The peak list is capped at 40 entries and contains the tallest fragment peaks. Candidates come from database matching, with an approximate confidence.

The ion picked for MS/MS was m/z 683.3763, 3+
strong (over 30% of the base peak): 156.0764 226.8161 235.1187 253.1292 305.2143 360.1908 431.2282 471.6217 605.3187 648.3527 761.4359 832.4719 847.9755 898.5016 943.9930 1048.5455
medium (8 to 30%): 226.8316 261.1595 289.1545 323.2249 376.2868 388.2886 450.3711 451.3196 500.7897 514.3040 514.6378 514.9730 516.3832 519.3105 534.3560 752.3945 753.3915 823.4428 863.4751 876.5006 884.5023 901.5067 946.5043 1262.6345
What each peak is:
y(1): 156.0764
y(2): 253.1292
y(5): 901.5067
y(6)^2: 500.7897
b(2): 519.3105
b(3): 648.3527
b(4): 761.4359
b(5): 832.4719
b(7): 1048.5455
b(9): 1262.6345
b(10)^2: 847.9755
b(11)^2: 898.5016
y(2)-H2O: 235.1187
a(1): 376.2868
internal-K(tmtpro)T: 534.3560
whole tag: 305.2143
Sequence: (tmtpro)-VDEIATDVDK(tmtpro)TPH 0.99
Modified residues: a TMTpro tag on the N-terminus and a TMTpro tag on K10 | Formula: C77[13C]14H148N18[15N]4O30 | Mass error: -0.6 ppm | Share of listed intensity explained: 55% | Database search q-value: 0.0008 | Peptide ends: one end was not made by the enzyme | Stretches of unproven order: V1-D2, T6-D7

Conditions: The enzyme used for digestion was trypsin. Recorded on Orbitrap Fusion Lumos.